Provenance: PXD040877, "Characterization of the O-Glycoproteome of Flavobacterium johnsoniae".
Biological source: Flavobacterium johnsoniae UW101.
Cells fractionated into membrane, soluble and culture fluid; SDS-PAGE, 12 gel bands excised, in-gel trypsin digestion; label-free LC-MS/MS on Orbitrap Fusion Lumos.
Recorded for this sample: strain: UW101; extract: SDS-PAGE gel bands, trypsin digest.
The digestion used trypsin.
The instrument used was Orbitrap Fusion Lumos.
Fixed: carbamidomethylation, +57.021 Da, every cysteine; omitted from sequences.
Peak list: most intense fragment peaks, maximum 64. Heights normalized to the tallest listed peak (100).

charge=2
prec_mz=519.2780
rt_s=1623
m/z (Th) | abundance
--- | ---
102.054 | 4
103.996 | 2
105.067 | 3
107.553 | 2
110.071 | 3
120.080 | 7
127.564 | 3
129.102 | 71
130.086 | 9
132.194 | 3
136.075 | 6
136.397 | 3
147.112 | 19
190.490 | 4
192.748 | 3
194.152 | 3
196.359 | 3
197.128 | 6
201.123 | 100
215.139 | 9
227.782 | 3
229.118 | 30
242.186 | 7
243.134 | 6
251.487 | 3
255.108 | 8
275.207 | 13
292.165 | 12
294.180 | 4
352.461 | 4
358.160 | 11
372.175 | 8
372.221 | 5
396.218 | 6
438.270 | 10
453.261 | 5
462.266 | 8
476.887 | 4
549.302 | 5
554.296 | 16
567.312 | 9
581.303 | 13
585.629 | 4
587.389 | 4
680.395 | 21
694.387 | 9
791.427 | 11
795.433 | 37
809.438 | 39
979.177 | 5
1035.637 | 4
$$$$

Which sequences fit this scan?
- DLEIEYKK (prob. 99%)

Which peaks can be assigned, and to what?
y1 +K 147.112
y2 +K 275.207
y3 +Y 438.270
y4 +E 567.312
y5 +I 680.395
y6 +E 809.438
b2 +DL 229.118
b3 +E 358.160
y1-18 129.102
y1-17 130.086
y4-18 549.302
y6-18 791.427
y6-18^2+ 396.218
a2 201.123
LE-28 internal 215.139
LE internal 243.134
YK internal 292.165
EIE internal 372.175
E immonium 102.054
Y immonium 136.075

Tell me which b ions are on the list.
b2 and b3.